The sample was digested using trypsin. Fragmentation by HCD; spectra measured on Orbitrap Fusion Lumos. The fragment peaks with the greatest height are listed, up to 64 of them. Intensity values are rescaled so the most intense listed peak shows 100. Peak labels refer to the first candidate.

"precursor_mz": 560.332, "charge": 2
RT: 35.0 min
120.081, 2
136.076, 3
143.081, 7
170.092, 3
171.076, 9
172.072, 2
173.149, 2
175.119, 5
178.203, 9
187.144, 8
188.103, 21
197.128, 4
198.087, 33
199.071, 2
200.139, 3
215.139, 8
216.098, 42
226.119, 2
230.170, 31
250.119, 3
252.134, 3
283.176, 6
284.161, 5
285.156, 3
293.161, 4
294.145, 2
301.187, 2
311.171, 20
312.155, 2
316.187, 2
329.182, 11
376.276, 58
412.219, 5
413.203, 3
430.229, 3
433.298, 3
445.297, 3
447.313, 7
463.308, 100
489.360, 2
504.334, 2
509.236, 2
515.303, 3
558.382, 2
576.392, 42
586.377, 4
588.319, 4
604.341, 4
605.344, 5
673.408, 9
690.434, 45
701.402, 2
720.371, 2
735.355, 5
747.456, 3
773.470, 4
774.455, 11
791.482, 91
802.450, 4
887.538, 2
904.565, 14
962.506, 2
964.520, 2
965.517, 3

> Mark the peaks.
m/z 463.308: y2+
m/z 791.482: y5+
m/z 376.276: y1+
m/z 690.434: y4+
m/z 576.392: y3+
m/z 216.098: b2+
m/z 198.087: b2-H2O+
m/z 230.170: cleaved tag
m/z 188.103: a2+
m/z 311.171: b3-H2O+
m/z 904.565: y6+
m/z 329.182: b3+
m/z 774.455: y5-NH3+
m/z 673.408: y4-NH3+
m/z 187.144: internal TI-CO
m/z 215.139: internal TI
m/z 412.219: b4-H2O+
m/z 197.128: internal TI-H2O
m/z 773.470: y5-H2O+
m/z 445.297: y2-H2O+
m/z 430.229: b4+
m/z 413.203: b4-NH3+
m/z 199.071: b2-NH3+
m/z 887.538: y6-NH3+
m/z 301.187: a3+
m/z 316.187: internal TIT
m/z 312.155: b3-NH3+
m/z 558.382: y3-H2O+

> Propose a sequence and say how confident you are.
- NTITNLSK[TMT6plex] [0.99]

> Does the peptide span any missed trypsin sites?
The peptide contains none.

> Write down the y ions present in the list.
y1, y2, y3, y4, y5 and y6.

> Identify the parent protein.
DNA topoisomerase 1 (Top1, Q04750), residues 294 to 301.

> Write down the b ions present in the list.
b2, b3 and b4.